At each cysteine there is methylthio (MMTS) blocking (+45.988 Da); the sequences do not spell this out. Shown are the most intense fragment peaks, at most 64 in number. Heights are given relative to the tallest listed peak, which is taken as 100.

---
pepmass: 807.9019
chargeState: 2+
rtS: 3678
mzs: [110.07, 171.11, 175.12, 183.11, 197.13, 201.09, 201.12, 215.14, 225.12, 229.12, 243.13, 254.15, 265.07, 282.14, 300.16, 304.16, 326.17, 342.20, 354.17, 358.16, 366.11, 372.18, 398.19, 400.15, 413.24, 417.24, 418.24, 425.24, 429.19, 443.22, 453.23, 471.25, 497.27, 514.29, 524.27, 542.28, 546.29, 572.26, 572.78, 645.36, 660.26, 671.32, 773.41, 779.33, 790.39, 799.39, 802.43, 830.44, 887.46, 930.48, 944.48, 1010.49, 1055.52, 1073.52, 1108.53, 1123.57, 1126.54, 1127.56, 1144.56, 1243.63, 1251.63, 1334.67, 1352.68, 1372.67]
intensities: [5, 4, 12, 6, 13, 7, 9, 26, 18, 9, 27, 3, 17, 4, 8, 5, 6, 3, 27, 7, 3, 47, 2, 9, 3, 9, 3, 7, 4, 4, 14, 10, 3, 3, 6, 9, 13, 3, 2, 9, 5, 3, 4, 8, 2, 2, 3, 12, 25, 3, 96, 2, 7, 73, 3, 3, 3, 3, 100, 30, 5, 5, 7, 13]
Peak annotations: 175.12 = y1 +R | 304.16 = y2 +E | 417.24 = y3 +L | 546.29 = y4 +E | 645.36 = y5 +V | 773.41 = y6 +Q | 830.44 = y7 +G | 887.46 = y8 +G | 944.48 = y9 +G | 1073.52 = y10 +E | 1144.56 = y11 +A | 572.78 = y11²⁺ | 1243.63 = y12 +V | 1372.67 = y13 +E | 243.13 = b2 +EL | 372.18 = b3 +E | 471.25 = b4 +V | 542.28 = b5 +A | 671.32 = b6 +E | 1055.52 = y10-H2O | 1126.54 = y11-H2O | 225.12 = b2-H2O | 354.17 = b3-H2O | 453.23 = b4-H2O | 524.27 = b5-H2O | 215.14 = a2 | 514.29 = a5 | 799.39 = precursor-NH3²⁺ | 171.11 = int. VA | 201.09 = int. AE | 201.12 = int. EV-CO | 229.12 = int. EV | 282.14 = int. EVA-H2O | 300.16 = int. EVA | 342.20 = int. LEV | 413.24 = int. LEVA | 429.19 = int. EVAE
Ranking:
1. ELEVAEGGGQVELER (prob. 99%)
Formula: C67H111N19O27; Bonds covered: 13 of 14; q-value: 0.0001; From protein: Hsp90 co-chaperone Cdc37 (Cdc37, Q63692); Residues: 70-84

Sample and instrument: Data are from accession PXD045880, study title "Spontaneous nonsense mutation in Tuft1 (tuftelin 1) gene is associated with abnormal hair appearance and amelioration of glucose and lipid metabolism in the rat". The biological source of the sample is Rattus norvegicus. Sample details: strain: BXH6 recombinant inbred; material: liver; genotype: Tuft1 nonsense mutant. Proteins were digested with trypsin. Precursors were fragmented using HCD; instrument: Orbitrap Exploris 480.